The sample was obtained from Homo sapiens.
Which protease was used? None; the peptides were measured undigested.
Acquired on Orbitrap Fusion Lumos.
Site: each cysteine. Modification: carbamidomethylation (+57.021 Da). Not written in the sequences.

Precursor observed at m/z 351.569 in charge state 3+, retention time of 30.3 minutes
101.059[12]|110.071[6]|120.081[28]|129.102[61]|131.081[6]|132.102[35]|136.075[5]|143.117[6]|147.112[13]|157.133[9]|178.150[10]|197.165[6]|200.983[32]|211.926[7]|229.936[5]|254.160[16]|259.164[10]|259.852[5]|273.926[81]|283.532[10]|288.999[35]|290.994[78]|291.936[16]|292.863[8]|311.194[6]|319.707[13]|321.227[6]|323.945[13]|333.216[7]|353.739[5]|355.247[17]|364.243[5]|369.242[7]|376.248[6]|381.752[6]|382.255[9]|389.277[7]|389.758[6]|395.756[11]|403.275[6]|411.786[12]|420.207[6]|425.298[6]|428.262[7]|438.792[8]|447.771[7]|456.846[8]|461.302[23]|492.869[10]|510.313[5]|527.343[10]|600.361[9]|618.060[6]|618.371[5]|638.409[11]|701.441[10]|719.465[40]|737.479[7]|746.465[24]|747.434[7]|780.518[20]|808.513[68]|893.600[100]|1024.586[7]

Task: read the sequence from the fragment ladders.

Precursor (3+) at m/z 351.569: neutral mass 1051.685 Da.

b series (read from the N-terminus; start 1.007, a proton):
b2 254.160: +253.153 = possibly P + R
b3 382.255: +128.095 = K
b4 510.313: +128.058 = Q
b5 638.409: +128.096 = K
b6 737.479: +99.070 = V
b7 808.513: +71.034 = A
Between the last b ion and the whole peptide (MH+ - H2O): 226.17 = perhaps L/I + L/I

The steps fix {253.153}KQKVA{226.17}, where a mass stands for residues that they leave open.

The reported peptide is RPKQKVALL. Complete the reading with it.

RP weighs 253.154, for the gap of 253.153.
LL weighs 226.168, for the gap of 226.17.
Calculated mass 1051.687 Da; observed 1051.685 Da.

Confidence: 99%
Peak identities: 132.102 y1, 254.160 b2, 311.194 b5-NH3(2+), 319.707 b5(2+), 364.243 b3-H2O, 369.242 b6(2+), 382.255 b3, 395.756 b7-H2O(2+), 461.302 b8(2+), 510.313 b4, 638.409 b5, 719.465 b6-H2O, 737.479 b6, 780.518 a7, 808.513 b7